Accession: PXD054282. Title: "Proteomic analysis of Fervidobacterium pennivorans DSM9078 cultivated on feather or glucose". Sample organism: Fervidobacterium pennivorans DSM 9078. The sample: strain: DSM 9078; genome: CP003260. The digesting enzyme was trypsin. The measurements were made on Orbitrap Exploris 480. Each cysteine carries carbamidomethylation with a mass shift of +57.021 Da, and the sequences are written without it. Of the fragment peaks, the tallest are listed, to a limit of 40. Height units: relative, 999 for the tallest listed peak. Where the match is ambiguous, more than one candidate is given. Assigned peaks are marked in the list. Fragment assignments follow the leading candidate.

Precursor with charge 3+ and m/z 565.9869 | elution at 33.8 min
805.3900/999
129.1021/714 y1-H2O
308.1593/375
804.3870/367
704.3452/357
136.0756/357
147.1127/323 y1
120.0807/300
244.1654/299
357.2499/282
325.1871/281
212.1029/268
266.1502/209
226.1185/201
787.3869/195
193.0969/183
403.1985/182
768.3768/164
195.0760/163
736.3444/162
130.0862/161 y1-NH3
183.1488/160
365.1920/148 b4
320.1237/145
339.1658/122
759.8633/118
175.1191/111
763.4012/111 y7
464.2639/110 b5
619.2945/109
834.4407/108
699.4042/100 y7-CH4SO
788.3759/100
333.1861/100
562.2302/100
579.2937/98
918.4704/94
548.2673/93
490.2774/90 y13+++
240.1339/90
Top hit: AGVHVLVEKPM[+15.9949]ALSTK - 90%
Theoretical neutral mass: 1694.9389 Da | Bonds covered: 5 of 15 | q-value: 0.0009 | From protein: Dehydrogenase (Ferpe_2053, H9UF06) | Protein positions: 97-112 | Species: Fervidobacterium pennivorans | Observed mass: 1694.939 Da | Order not shown by the fragments: A1-V3, L6-K9, P10-T15